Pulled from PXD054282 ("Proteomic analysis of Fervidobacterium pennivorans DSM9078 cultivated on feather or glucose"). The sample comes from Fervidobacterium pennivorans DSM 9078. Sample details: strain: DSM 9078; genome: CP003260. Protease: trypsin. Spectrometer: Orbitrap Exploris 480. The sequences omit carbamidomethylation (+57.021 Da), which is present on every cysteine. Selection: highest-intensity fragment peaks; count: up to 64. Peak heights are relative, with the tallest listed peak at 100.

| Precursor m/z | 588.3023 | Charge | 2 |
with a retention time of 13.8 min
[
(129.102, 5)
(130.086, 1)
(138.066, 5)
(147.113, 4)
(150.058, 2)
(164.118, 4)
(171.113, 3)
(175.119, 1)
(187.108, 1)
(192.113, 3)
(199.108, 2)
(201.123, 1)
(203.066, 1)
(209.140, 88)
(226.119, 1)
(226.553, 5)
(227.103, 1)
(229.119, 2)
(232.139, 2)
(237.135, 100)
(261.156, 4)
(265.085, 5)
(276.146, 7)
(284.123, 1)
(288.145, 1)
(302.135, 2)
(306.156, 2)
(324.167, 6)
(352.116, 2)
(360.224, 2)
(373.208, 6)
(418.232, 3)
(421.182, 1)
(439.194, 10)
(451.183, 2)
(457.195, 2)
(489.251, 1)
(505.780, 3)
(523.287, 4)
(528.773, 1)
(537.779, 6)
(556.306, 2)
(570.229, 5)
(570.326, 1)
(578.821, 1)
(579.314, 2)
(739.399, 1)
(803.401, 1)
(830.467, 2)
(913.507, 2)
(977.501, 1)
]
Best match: TPM[Oxidation]TEKVPEK
Conf.: 90%
Runners-up: n/a
Monoisotopic mass: 1174.5904 Da | Cleavages seen: 5 of 9 | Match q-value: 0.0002 | Protein: Ketoreductase domain-containing protein (Ferpe_0221, H9UA29) | Protein positions: 182-191
Ion assignments: 129.102: y1-H2O; 130.086: y1-NH3; 147.113: y1; 171.113: a2; 199.108: b2; 373.208: y3; 489.251: y8²⁺; 505.780: y9-CH4SO²⁺; 528.773: y9-H2O²⁺; 537.779: y9²⁺; 556.306: p-CH4SO²⁺; 739.399: b7-CH4SO; 803.401: b7; 830.467: y7; 977.501: y8